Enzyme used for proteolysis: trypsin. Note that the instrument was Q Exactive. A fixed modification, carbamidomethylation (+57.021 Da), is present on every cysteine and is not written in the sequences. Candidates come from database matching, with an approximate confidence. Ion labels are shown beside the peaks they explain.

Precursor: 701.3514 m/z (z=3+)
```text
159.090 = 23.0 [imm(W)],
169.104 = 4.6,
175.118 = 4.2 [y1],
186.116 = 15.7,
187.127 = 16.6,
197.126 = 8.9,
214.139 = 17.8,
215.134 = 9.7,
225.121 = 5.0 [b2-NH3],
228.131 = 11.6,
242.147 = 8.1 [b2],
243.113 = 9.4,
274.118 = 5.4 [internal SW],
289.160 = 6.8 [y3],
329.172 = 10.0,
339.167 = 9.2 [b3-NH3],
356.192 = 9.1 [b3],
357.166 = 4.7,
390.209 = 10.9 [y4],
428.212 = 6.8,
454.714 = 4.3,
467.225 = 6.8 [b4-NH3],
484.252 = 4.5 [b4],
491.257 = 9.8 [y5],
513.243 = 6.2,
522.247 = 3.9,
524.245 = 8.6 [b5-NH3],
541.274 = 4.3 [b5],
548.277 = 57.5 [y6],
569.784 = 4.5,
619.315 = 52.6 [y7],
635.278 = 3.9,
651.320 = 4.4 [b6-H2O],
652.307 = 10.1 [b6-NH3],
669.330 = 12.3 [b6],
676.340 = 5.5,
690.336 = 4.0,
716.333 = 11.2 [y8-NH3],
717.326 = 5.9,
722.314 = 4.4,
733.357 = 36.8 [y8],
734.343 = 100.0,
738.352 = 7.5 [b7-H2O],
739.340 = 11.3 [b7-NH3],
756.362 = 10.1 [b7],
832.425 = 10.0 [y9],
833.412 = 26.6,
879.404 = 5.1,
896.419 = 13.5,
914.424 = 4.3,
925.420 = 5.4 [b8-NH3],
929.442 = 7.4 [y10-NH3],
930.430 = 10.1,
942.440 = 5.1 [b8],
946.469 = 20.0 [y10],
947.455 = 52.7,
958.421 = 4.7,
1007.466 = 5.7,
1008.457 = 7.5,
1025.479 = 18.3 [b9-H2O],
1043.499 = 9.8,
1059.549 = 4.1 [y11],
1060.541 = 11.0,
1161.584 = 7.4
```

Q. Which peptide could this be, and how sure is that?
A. QLNQGQSWTINVNAGTTGGR
Confidence in the match: 99%